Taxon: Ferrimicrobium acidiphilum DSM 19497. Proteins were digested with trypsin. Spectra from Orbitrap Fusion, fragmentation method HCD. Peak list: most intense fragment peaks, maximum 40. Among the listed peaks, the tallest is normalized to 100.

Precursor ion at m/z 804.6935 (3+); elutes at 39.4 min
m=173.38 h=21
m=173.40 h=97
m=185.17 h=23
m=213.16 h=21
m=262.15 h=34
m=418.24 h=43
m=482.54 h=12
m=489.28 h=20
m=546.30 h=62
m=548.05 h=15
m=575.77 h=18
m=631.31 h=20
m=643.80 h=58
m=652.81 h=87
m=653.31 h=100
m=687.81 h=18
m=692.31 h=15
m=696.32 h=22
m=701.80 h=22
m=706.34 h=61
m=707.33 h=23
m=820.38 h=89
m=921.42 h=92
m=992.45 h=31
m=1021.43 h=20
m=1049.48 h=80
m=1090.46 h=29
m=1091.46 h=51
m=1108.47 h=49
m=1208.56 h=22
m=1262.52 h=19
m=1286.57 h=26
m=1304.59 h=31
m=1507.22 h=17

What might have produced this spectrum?
LVN[Deamidated]GVM[Oxidation]TC[Carbamidomethyl]ESPGTGATNC[Carbamidomethyl]GAGVSR
Certainty: very likely

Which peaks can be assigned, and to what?
185.17	a2
213.16	b2
262.15	y2
418.24	y4
489.28	y5
546.30	y6
575.77	y12^2
631.31	b6
643.80	y14-H2O^2
652.81	y14^2
653.31	y14^2 M+1
687.81	y15-NH3^2
696.32	y15^2
706.34	y7
820.38	y8
921.42	y9
992.45	y10
1021.43	b9
1049.48	y11
1090.46	b10-H2O
1091.46	y22-H2O^2
1108.47	b10
1262.52	b12
1286.57	y14-H2O
1304.59	y14

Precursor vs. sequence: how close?
Taking 804.6911 as the calculated m/z, the error equals +3.0 ppm.